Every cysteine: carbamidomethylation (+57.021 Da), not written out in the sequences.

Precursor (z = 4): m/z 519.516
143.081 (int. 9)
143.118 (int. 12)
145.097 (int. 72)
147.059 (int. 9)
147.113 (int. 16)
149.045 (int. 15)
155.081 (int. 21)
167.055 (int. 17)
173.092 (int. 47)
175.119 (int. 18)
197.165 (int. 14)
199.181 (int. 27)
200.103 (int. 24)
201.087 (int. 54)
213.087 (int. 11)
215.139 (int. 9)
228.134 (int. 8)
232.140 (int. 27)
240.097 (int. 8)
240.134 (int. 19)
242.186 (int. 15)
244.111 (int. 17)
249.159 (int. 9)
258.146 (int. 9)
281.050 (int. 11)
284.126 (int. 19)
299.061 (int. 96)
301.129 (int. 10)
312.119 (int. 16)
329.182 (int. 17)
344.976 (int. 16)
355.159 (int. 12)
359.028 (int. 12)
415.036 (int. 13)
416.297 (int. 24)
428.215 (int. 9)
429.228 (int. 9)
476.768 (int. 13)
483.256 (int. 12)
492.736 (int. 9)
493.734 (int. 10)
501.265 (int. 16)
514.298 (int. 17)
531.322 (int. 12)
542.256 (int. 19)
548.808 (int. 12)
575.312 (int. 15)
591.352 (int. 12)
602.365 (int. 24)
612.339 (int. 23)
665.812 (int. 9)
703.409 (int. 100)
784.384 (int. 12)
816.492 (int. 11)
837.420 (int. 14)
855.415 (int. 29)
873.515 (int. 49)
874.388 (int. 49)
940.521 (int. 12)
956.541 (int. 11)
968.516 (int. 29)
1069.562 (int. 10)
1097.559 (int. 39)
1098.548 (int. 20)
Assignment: TAEKAPDAAEAM[Oxidation]GITADRLK, 0.99
Theoretical neutral mass: 2074.0365 Da; Bonds covered: 12 of 19; Precursor neutral mass: 2074.035 Da; Stretches of unproven order: T1-A2, E3-A5, P6-A8, A11-M12, R18-L19
Interpreted peaks:
* 145.10 = a2
* 147.11 = y1
* 155.08 = b2-H2O
* 173.09 = b2
* 242.19 = y2-H2O
* 284.13 = b3-H2O
* 329.18 = internal-AEK
* 355.16 = internal-APDA
* 416.30 = y3
* 428.22 = b9++
* 483.26 = b5-H2O
* 492.74 = b10++
* 501.27 = b5
* 514.30 = y4-NH3
* 531.32 = y4
* 602.37 = y5
* 703.41 = y6
* 784.38 = b8
* 816.49 = y7
* 855.42 = b9
* 873.52 = y8

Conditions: Digestion of the proteins employed trypsin. Peptides were fragmented with HCD and the spectra were recorded on Q Exactive.